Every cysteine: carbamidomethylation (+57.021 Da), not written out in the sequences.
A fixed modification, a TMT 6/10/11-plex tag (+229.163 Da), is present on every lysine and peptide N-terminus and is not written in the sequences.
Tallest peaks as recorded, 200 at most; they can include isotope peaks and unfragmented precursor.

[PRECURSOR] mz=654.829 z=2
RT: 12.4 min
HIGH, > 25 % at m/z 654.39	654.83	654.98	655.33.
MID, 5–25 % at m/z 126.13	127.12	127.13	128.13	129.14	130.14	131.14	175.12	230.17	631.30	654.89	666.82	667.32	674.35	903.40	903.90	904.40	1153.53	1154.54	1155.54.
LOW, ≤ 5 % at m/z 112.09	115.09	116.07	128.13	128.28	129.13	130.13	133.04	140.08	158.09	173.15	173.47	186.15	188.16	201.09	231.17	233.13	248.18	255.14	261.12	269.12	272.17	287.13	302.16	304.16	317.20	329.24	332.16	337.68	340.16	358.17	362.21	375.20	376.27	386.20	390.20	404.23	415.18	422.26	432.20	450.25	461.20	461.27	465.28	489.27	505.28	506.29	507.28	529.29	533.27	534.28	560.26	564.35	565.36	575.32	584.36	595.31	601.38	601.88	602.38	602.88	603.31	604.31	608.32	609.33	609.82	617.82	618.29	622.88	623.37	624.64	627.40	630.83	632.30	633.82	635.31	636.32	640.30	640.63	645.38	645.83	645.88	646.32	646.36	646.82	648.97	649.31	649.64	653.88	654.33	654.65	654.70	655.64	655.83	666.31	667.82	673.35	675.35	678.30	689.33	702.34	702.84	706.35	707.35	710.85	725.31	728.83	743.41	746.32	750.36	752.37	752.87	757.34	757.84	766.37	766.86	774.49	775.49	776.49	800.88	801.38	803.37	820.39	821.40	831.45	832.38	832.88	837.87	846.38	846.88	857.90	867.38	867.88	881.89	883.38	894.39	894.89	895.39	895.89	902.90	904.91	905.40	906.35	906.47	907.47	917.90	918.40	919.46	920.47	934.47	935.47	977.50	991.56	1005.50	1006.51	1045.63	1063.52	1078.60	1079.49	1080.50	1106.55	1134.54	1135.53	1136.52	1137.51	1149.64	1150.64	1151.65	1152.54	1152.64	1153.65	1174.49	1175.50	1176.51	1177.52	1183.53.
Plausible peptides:
* CVNAPYAER, probability 99%
PTMs: only the fixed ones | Formula: C53[13C]4H90N15[15N]O17S | Monoisotopic mass: 1307.6495 Da | Explained intensity: 52% | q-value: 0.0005 | Source protein: Uncharacterized protein (CTHT_0074730, G0SI71) | Protein positions: 286-294 | Measured neutral mass: 1307.643 Da | Residues the ladder does not order: P5-Y6
Fragment assignments: 112.09 imm R-NH3; 126.13 reporter; 127.12 reporter; 127.13 reporter; 128.13 reporter; 128.13 reporter; 129.13 reporter; 129.14 reporter; 130.13 reporter; 130.14 reporter; 131.14 reporter; 133.04 imm C(cam); 158.09 y(1)-NH3; 175.12 y(1); 230.17 whole tag; 231.17 whole tag 13C; 261.12 y(4)-NH3^2+; 287.13 y(2)-NH3; 304.16 y(2); 332.16 int(APY); 358.17 y(3)-NH3; 362.21 a(1); 375.20 y(3); 390.20 b(1); 461.20 int(PYAE); 461.27 a(2); 489.27 b(2); 575.32 a(3); 603.31 b(3); 604.31 b(3) 13C; 618.29 y(5)-NH3; 635.31 y(5); 636.32 y(5) 13C; 645.83 prec-H2O^2+; 646.32 prec-NH3^2+; 646.36 a(4); 646.82 prec-NH3^2+ 13C; 654.83 prec^2+; 655.33 prec^2+ 13C; 655.83 prec^2+ 13C2; 674.35 b(4); 675.35 b(4) 13C; 689.33 y(6)-NH3; 706.35 y(6); 707.35 y(6) 13C; 803.37 y(7)-NH3; 820.39 y(7); 821.40 y(7) 13C; 906.47 a(6); 907.47 a(6) 13C; 919.46 y(8); 920.47 y(8) 13C; 934.47 b(6); 935.47 b(6) 13C; 977.50 a(7); 1005.50 b(7); 1006.51 b(7) 13C; 1106.55 a(8); 1134.54 b(8); 1135.53 b(8) 13C

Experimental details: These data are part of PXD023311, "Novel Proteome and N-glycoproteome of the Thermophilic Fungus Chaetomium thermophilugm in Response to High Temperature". Sample source (organism): Thermochaetoides thermophila. Sample conditions: strain: CGMCC 3.17990; material: mycelium; medium: CCM medium; time: 3 days growth; temperature: 30, 50 and 55 °C mixed in one TMT set; fraction: 16. The digest was prepared with trypsin. Peptides were fragmented with HCD and the spectra were recorded on Q Exactive Plus.